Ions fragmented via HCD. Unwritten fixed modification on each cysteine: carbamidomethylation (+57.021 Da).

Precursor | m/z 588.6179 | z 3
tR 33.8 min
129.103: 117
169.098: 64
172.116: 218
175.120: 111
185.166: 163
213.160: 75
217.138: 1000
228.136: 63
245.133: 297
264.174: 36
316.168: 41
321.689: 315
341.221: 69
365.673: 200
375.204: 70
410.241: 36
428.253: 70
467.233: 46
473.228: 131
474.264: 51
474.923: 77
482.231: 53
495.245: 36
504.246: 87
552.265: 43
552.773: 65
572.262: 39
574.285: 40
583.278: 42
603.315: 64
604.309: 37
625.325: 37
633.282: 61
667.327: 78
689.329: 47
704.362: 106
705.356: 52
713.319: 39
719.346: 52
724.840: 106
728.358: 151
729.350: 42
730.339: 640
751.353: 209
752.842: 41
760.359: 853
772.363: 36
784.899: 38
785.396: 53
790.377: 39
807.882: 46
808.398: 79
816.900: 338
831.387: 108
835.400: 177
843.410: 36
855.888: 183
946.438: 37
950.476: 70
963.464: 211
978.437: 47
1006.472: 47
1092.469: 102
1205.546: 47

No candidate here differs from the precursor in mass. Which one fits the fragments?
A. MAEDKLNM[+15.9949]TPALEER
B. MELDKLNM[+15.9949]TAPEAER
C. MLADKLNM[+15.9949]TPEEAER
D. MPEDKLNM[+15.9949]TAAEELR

(C)
The b and y ion matches total 2 for A, 5 for B, 17 for C and 2 for D.

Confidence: confident
Assignments: 175.120 (y1), 375.204 (y3), 504.246 (y4), 633.282 (y5), 730.339 (y6), 365.673 (y6^2+), 831.387 (y7), 978.437 (y8), 1092.469 (y9), 1205.546 (y10), 667.327 (y11^2+), 724.840 (y12^2+), 760.359 (y13^2+), 816.900 (y14^2+), 245.133 (b2), 316.168 (b3), 467.233 (b8^2+), 713.319 (y6-17), 728.358 (y13-64^2+), 751.353 (y13-18^2+), 784.899 (y14-64^2+), 808.398 (y14-17^2+), 217.138 (a2), 228.136 (internal LN), 428.253 (internal LADK), 785.396 (y14-64^2+ M+1)